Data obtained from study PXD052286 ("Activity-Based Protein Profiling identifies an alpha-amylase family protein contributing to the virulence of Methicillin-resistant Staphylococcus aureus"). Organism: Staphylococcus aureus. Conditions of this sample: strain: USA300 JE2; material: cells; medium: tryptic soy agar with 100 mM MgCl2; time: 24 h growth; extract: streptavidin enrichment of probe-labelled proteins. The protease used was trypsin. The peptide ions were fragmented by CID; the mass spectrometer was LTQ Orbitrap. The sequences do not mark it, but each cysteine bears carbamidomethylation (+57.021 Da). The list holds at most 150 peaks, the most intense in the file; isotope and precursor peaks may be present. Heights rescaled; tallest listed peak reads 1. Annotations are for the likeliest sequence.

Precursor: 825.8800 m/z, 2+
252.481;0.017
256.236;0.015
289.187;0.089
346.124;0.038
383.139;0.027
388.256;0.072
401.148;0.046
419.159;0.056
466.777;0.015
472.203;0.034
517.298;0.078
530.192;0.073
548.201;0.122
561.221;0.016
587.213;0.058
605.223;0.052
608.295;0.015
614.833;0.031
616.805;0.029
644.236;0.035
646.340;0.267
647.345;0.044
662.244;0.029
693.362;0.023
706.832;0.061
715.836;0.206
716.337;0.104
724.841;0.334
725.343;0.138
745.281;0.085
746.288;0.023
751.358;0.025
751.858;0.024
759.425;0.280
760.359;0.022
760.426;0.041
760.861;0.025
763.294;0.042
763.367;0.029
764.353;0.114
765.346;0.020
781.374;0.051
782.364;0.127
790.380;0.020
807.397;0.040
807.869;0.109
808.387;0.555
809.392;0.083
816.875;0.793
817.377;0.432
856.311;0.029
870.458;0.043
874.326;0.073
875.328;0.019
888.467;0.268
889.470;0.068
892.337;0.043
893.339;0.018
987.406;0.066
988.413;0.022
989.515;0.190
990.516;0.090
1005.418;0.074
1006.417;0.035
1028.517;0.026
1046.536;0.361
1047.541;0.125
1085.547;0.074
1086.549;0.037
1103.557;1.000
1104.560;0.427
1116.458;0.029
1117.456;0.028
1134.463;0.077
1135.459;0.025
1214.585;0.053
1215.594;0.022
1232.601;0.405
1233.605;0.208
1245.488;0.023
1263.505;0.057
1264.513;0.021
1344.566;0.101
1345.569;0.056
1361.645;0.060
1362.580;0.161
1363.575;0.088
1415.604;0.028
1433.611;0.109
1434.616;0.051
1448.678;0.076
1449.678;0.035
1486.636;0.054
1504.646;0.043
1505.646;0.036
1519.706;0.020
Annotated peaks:
* 289.187 = y3 +AAK
* 388.256 = y4 +V
* 517.298 = y5 +E
* 646.340 = y6 +E
* 759.425 = y7 +I
* 888.467 = y8 +E
* 989.515 = y9 +T
* 1046.536 = y10 +G
* 1103.557 = y11 +G
* 1232.601 = y12 +E
* 616.805 = y12^2+
* 1361.645 = y13 +E
* 1448.678 = y14 +S
* 724.841 = y14^2+
* 1519.706 = y15 +A
* 760.359 = y15^2+
* 419.159 = b4
* 548.201 = b5 +E
* 605.223 = b6 +G
* 662.244 = b7 +G
* 763.294 = b8 +T
* 892.337 = b9 +E
* 1005.418 = b10 +I
* 1134.463 = b11 +E
* 1263.505 = b12 +E
* 1362.580 = b13 +V
* 1433.611 = b14 +A
* 1504.646 = b15 +A
* 870.458 = y8-18
* 1028.517 = y10-18
* 1085.547 = y11-18
* 1214.585 = y12-18
* 608.295 = y12-17^2+
* 715.836 = y14-18^2+
* 751.358 = y15-18^2+
* 401.148 = b4-18
* 530.192 = b5-18
* 587.213 = b6-18
* 644.236 = b7-18
* 745.281 = b8-18
* 874.326 = b9-18
* 987.406 = b10-18
* 1116.458 = b11-18
* 1245.488 = b12-18
* 1344.566 = b13-18
* 1415.604 = b14-18
* 1486.636 = b15-18
* 816.875 = precursor-18^2+
* 346.124 = int(SEE)
* 647.345 = y6 13C
* 716.337 = y14-18^2+ 13C
* 725.343 = y14^2+ 13C
* 746.288 = b8-18 13C
* 751.858 = y15-18^2+ 13C
* 760.426 = y7 13C
* 760.861 = y15^2+ 13C
* 817.377 = precursor-18^2+ 13C
* 875.328 = b9-18 13C
* 889.470 = y8 13C
* 893.339 = b9 13C
* 988.413 = b10-18 13C
* 990.516 = y9 13C
* 1006.417 = b10 13C
* 1047.541 = y10 13C
* 1086.549 = y11-18 13C
* 1104.560 = y11 13C
* 1117.456 = b11-18 13C
* 1135.459 = b11 13C
* 1215.594 = y12-18 13C
* 1233.605 = y12 13C
* 1264.513 = b12 13C
* 1345.569 = b13-18 13C
* 1363.575 = b13 13C
* 1434.616 = b14 13C
* 1449.678 = y14 13C
* 1505.646 = b15 13C
Possible sequences:
  MASEEGGTEIEEVAAK [near certain, 99%]
PTMs: none
Molecular formula: C67H111N17O29S
Precursor mass error: +0.0 ppm
Share of listed intensity explained: 86%
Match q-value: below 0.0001
Source protein: Succinate--CoA ligase [ADP-forming] subunit beta (sucC, P66871)
Organism: Staphylococcus aureus
Residues whose order the peaks leave open: none